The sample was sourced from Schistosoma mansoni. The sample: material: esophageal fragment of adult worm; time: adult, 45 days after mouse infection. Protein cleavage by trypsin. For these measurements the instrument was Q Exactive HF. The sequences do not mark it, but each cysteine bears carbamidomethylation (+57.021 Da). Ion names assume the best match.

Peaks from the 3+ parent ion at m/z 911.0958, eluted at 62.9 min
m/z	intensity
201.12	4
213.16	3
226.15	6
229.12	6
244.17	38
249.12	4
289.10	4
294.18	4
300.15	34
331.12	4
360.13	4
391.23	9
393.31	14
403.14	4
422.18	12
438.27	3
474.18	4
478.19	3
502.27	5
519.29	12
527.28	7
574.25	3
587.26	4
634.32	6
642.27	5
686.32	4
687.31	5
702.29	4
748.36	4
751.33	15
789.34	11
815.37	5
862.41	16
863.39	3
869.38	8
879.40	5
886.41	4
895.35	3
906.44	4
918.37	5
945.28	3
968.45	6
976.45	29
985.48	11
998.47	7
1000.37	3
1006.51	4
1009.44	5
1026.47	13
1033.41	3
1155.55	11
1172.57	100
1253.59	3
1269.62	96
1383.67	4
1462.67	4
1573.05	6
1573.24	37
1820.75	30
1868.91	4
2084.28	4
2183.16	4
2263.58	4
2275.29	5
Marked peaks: 244.17 (y2); 391.23 (y3); 519.29 (y4); 634.32 (y5); 748.36 (y6); 862.41 (y7); 976.45 (y8); 1172.57 (y10); 1269.62 (y11); 1383.67 (y12); 300.15 (b3); 527.28 (b5); 687.31 (b6); 815.37 (b7); 886.41 (b8); 985.48 (b9); 1462.67 (b13); 226.15 (y2-H2O); 502.27 (y4-NH3); 1155.55 (y10-NH3); 869.38 (b8-NH3); 968.45 (b9-NH3); 201.12 (LD-CO internal); 229.12 (LD internal); 249.12 (FT internal); 289.10 (CQ internal); 294.18 (PPV internal); 331.12 (TDN internal); 360.13 (CQA internal); 403.14 (NCQ internal); 474.18 (NCQA internal); 478.19 (FTDN internal)
First choice: ALDLNCQAVFTDNPPVNNNDQFPK (near certain)
Theoretical neutral mass: 2730.2708 Da; Precursor error: -1.9 ppm; Bonds covered: 16 of 23; Order not shown by the fragments: A1-D3, L4-N5, F10-D12, P15-V16, P23-K24